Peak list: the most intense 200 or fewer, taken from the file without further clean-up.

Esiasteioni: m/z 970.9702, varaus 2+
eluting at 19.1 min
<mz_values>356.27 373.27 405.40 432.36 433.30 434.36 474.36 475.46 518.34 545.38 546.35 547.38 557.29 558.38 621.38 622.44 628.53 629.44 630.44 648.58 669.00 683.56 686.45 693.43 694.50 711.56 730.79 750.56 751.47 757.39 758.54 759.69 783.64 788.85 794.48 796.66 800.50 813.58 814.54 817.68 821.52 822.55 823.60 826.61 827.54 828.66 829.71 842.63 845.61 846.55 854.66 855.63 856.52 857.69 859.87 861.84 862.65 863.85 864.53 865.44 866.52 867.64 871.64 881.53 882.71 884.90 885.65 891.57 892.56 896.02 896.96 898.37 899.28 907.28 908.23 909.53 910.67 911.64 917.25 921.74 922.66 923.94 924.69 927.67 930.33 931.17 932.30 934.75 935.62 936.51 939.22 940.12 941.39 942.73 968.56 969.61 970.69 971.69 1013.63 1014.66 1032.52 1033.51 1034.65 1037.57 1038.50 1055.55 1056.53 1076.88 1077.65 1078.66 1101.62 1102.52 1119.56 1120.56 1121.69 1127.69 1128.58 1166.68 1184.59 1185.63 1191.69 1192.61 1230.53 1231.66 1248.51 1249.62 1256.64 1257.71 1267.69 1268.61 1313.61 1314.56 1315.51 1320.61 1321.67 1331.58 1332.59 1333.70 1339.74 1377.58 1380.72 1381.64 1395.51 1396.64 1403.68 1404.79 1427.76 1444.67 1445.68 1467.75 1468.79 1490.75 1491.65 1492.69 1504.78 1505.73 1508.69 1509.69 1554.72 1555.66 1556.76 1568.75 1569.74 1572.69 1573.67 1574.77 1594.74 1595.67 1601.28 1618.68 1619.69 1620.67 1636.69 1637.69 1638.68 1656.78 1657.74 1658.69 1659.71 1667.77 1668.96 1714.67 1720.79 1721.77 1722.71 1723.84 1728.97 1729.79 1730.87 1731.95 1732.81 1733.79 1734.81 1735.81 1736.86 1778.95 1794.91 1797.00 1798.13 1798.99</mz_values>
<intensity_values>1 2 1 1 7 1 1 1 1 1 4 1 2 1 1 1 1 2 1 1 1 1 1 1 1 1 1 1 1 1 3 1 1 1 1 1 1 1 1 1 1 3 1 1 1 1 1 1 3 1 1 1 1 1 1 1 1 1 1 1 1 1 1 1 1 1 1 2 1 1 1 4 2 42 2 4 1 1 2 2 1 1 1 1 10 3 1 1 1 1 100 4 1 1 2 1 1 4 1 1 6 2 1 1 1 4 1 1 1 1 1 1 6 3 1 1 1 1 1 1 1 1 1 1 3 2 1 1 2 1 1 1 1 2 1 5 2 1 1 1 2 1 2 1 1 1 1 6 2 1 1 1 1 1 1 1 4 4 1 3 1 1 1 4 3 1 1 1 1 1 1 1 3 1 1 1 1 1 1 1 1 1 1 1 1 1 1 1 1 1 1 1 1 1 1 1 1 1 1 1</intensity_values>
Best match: [iTRAQ8plex]-QLM[Oxidation]ESPANEM[Oxidation]TPTR
How sure: 0.90
Other candidates: -
Elemental formula: C72[13C]7H133N22[15N]O29S2; Theoretical neutral mass: 1939.9286 Da; Precursor mass error: -1.4 ppm; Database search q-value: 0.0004; Neutral mass: 1939.926 Da; Order not shown by the fragments: P6-T11, P12-R14
Peak annotations:
373.27 y3
433.30 b1
434.36 b1 isotope
546.35 b2
547.38 b2 isotope
822.55 b4
823.60 b4 isotope
909.53 b5
910.67 b5 isotope
1032.52 y9
1033.51 y9 isotope
1119.56 y10
1120.56 y10 isotope
1248.51 y11
1249.62 y11 isotope
1508.69 y13
1509.69 y13 isotope

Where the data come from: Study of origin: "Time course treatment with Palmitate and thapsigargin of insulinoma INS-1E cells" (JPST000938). The sample material stems from Rattus rattus. Conditions of this sample: material: INS-1E insulinoma cells; strain: INS-1E. The protein sample was treated with trypsin for digestion. Run on LTQ Orbitrap Velos, fragmented with CID. Expect fragment mass errors of up to 0.5 m/z.